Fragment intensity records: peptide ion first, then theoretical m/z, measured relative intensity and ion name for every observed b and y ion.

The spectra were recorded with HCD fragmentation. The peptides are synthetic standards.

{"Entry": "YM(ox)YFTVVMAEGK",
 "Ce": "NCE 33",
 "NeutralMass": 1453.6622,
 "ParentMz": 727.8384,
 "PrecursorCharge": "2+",
 "data": {"147.113": [229, "y1"],"204.134": [403, "y2"],"311.106": [1000, "b2"],"333.177": [164, "y3"],"404.214": [340, "y4"],"474.169": [163, "b3"],"535.254": [411, "y5"],"634.323": [388, "y6"],"733.391": [177, "y7"],"834.439": [421, "y8"],"981.507": [337, "y9"],"1144.571": [462, "y10"]}}

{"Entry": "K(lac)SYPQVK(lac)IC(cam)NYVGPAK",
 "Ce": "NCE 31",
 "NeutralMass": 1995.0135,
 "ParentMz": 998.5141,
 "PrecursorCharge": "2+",
 "data": {"147.113": [158, "y1"],"218.150": [141, "y2"],"288.155": [419, "b2"],"315.203": [243, "y3"],"372.224": [1000, "y4"],"451.219": [896, "b3"],"471.293": [267, "y5"],"548.271": [17, "b4"],"624.818": [41, "b9(2+)"],"634.356": [146, "y6"],"676.330": [104, "b5"],"724.882": [76, "y12(2+)"],"748.399": [217, "y7"],"889.943": [22, "b14(2+)"],"908.429": [113, "y8"],"975.515": [7, "b7"],"1681.825": [40, "b13"]}}

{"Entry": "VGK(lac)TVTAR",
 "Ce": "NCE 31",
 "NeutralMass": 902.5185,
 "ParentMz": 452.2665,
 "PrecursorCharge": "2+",
 "data": {"157.097": [226, "b2"],"175.119": [941, "y1"],"246.156": [70, "y2"],"347.204": [224, "y3"],"357.213": [320, "b3"],"365.211": [44, "b7(2+)"],"374.222": [176, "y6(2+)"],"402.732": [63, "y7(2+)"],"446.272": [514, "y4"],"458.261": [124, "b4"],"547.320": [1000, "y5"],"658.377": [4, "b6"],"729.414": [7, "b7"],"747.436": [192, "y6"],"804.457": [674, "y7"]}}

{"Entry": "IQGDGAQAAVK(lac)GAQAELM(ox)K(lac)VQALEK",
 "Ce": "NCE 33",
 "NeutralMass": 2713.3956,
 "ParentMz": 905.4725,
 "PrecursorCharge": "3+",
 "data": {"147.113": [1000, "y1"],"242.150": [501, "b2"],"276.155": [95, "y2"],"299.171": [674, "b3"],"414.198": [213, "b4"],"460.277": [291, "y4"],"588.335": [203, "y5"],"687.404": [201, "y6"],"741.353": [129, "b8"],"887.520": [270, "y7"],"1014.507": [291, "b19(2+)"],"1034.555": [313, "y8"],"1111.574": [122, "b11"],"1147.639": [220, "y9"],"1168.596": [272, "b12"]}}

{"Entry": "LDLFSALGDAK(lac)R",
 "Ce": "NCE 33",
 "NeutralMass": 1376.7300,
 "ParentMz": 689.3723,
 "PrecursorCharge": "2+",
 "data": {"175.119": [459, "y1"],"229.118": [384, "b2"],"342.202": [255, "b3"],"375.235": [42, "y2"],"446.272": [323, "y3"],"561.299": [127, "y4"],"618.321": [729, "y5"],"731.405": [616, "y6"],"802.442": [448, "y7"],"889.474": [1000, "y8"],"1036.542": [454, "y9"],"1149.626": [123, "y10"],"1264.653": [89, "y11"]}}

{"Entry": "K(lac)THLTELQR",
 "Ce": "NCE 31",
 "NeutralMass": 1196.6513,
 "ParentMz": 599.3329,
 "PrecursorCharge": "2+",
 "data": {"175.119": [628, "y1"],"302.171": [96, "b2"],"303.178": [102, "y2"],"416.262": [62, "y3"],"439.230": [320, "b3"],"448.751": [1000, "y7(2+)"],"499.275": [260, "y8(2+)"],"545.304": [75, "y4"],"552.314": [94, "b4"],"646.352": [674, "y5"],"653.362": [18, "b5"],"759.436": [461, "y6"],"782.404": [30, "b6"],"895.488": [40, "b7"],"896.495": [433, "y7"],"997.543": [129, "y8"],"1023.547": [41, "b8"]}}

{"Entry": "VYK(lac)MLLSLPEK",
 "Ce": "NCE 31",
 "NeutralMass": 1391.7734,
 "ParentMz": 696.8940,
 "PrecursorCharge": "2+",
 "data": {"147.113": [253, "y1"],"263.139": [213, "b2"],"276.155": [44, "y2"],"373.208": [1000, "y3"],"463.255": [433, "b3"],"486.292": [173, "y4"],"510.794": [3, "b8(2+)"],"565.828": [44, "y9(2+)"],"573.324": [318, "y5"],"594.296": [77, "b4"],"647.360": [60, "y10(2+)"],"686.408": [228, "y6"],"707.380": [36, "b5"],"799.492": [360, "y7"],"820.464": [16, "b6"],"907.496": [12, "b7"],"930.533": [524, "y8"],"1130.649": [363, "y9"],"1246.675": [4, "b10"],"1293.712": [40, "y10"]}}

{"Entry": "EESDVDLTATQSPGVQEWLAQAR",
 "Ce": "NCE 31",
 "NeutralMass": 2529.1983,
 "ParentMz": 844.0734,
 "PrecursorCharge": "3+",
 "data": {"175.119": [1000, "y1"],"246.156": [157, "y2"],"259.092": [259, "b2"],"279.672": [97, "y5(2+)"],"374.215": [107, "y3"],"445.252": [847, "y4"],"461.151": [26, "b4"],"558.336": [216, "y5"],"560.220": [248, "b5"],"579.307": [11, "y10(2+)"],"627.833": [667, "y11(2+)"],"671.349": [277, "y12(2+)"],"675.247": [86, "b6"],"735.378": [239, "y13(2+)"],"744.415": [262, "y6"],"788.331": [68, "b7"],"873.458": [308, "y7"],"889.379": [102, "b8"],"960.416": [14, "b9"],"986.000": [94, "y18(2+)"],"1001.516": [716, "y8"],"1100.585": [87, "y9"],"1157.606": [136, "y10"],"1189.522": [91, "b11"],"1254.659": [723, "y11"],"1276.554": [21, "b12"],"1341.691": [114, "y12"],"1641.834": [52, "y15"]}}

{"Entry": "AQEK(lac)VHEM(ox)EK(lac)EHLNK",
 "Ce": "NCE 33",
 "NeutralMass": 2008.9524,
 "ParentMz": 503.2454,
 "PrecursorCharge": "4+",
 "data": {"147.113": [887, "y1"],"200.103": [1000, "b2"],"256.153": [244, "y4(2+)"],"261.156": [893, "y2"],"329.146": [107, "b3"],"374.240": [620, "y3"],"420.732": [159, "y6(2+)"],"461.550": [294, "y10(3+)"],"494.573": [202, "y11(3+)"],"511.299": [597, "y4"],"561.279": [385, "y12(3+)"],"623.293": [206, "y9(2+)"],"640.341": [577, "y5"],"691.822": [883, "y10(2+)"],"741.356": [555, "y11(2+)"],"840.457": [221, "y6"],"841.414": [176, "y12(2+)"],"969.500": [184, "y7"],"1116.535": [141, "y8"],"1245.578": [192, "y9"]}}

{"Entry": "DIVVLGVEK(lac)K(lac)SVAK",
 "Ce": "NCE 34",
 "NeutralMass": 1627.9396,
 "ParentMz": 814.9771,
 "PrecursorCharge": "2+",
 "data": {"147.113": [107, "y1"],"218.150": [135, "y2"],"229.118": [720, "b2"],"317.218": [57, "y3"],"328.187": [1000, "b3"],"404.250": [193, "y4"],"427.255": [344, "b4"],"540.339": [26, "b5"],"545.311": [51, "y9(2+)"],"597.361": [62, "b6"],"601.853": [40, "y10(2+)"],"604.366": [183, "y5"],"696.429": [16, "b7"],"804.483": [189, "y6"],"933.525": [287, "y7"],"1032.594": [156, "y8"],"1089.615": [896, "y9"],"1202.699": [417, "y10"],"1301.767": [152, "y11"],"1400.836": [32, "y12"]}}

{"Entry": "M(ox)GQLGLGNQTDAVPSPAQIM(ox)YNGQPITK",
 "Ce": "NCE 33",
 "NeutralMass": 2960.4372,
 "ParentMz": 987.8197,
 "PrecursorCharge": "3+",
 "data": {"147.113": [419, "y1"],"205.064": [62, "b2"],"248.160": [538, "y2"],"333.123": [251, "b3"],"446.207": [206, "b4"],"458.297": [955, "y4"],"503.228": [83, "b5"],"616.312": [314, "b6"],"643.377": [264, "y6"],"738.879": [408, "y13(2+)"],"757.420": [238, "y7"],"787.377": [80, "b8"],"830.922": [312, "y15(2+)"],"915.435": [92, "b9"],"920.484": [340, "y8"],"1067.519": [453, "y9"],"1173.573": [1000, "y22(2+)"],"1180.603": [253, "y10"],"1202.547": [231, "b12"],"1301.615": [318, "b13"],"1308.662": [140, "y11"],"1476.752": [177, "y13"],"1660.836": [262, "y15"]}}

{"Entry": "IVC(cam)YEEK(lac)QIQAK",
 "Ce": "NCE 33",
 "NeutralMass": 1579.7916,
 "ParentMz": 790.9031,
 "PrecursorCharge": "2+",
 "data": {"147.113": [945, "y1"],"213.160": [1000, "b2"],"218.150": [334, "y2"],"346.208": [326, "y3"],"459.293": [178, "y4"],"587.351": [243, "y5"],"787.467": [214, "y6"],"916.510": [222, "y7"],"1045.552": [163, "y8"],"1208.616": [222, "y9"]}}